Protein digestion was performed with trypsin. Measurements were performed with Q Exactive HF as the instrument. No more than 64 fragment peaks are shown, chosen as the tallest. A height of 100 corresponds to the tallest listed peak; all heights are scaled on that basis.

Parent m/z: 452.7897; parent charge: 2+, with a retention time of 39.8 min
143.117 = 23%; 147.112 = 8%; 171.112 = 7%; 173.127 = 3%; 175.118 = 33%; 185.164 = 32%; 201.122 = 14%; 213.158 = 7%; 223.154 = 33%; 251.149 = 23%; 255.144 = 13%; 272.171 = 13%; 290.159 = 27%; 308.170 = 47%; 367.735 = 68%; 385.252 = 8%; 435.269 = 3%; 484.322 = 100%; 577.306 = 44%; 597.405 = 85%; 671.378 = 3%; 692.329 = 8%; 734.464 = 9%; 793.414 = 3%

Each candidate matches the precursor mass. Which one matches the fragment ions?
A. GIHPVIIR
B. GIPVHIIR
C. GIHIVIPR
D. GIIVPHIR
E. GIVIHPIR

GIHIVIPR, choice C.

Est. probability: 99%
Explained peaks: [(175.118, "y_1 +R"), (272.171, "y_2 +P"), (385.252, "y_3 +I"), (484.322, "y_4 +V"), (597.405, "y_5 +I"), (734.464, "y_6 +H"), (367.735, "y_6^2"), (171.112, "b_2 +GI"), (308.170, "b_3 +H"), (255.144, "y_2-17"), (290.159, "b_3-18"), (143.117, "a_2"), (185.164, "int(IV-28)"), (213.158, "int(IV)"), (223.154, "int(IH-28)"), (251.149, "int(IH)")]